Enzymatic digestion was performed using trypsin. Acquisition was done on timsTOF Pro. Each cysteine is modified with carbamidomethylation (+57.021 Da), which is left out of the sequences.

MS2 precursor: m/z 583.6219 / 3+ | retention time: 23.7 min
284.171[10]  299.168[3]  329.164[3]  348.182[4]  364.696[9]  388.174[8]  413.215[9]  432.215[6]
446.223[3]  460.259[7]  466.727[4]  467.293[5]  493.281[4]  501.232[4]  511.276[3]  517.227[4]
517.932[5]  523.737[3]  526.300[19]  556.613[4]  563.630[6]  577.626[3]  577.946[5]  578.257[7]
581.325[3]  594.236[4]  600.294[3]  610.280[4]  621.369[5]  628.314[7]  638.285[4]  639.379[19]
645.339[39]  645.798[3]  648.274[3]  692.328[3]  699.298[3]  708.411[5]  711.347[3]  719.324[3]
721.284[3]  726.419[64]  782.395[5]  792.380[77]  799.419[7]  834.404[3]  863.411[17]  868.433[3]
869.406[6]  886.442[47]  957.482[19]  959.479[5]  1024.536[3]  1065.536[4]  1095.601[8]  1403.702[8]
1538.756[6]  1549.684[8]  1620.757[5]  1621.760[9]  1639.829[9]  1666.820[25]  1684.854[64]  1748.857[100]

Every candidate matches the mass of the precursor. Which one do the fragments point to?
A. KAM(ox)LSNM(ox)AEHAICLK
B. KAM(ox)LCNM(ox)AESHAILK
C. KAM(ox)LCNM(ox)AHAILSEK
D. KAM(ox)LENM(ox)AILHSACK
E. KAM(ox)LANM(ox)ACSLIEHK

Answer: E (KAM(ox)LANM(ox)ACSLIEHK). Matches (b and y ions) = 2 for A, 2 for B, 2 for C, 2 for D and 13 for E.

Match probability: 99%
Peaks accounted for:
1748.857 precursor
792.380 b7
726.419 y6
886.442 y7
645.339 b6
957.482 y8
526.300 y4
639.379 y5
863.411 b8
284.171 y2
413.215 y3
1621.760 y14 13C
388.174 b7-NH3^2+
799.419 b8-CH4SO
460.259 b4
628.314 b6-NH3
1538.756 b14-CH4SO
432.215 b8^2+
869.406 y7-NH3
577.946 precursor-NH3^3+
708.411 y6-H2O
621.369 y5-H2O
1620.757 y14
493.281 int LIEH
577.626 precursor-H2O^3+
329.164 b3-H2O
868.433 y7-H2O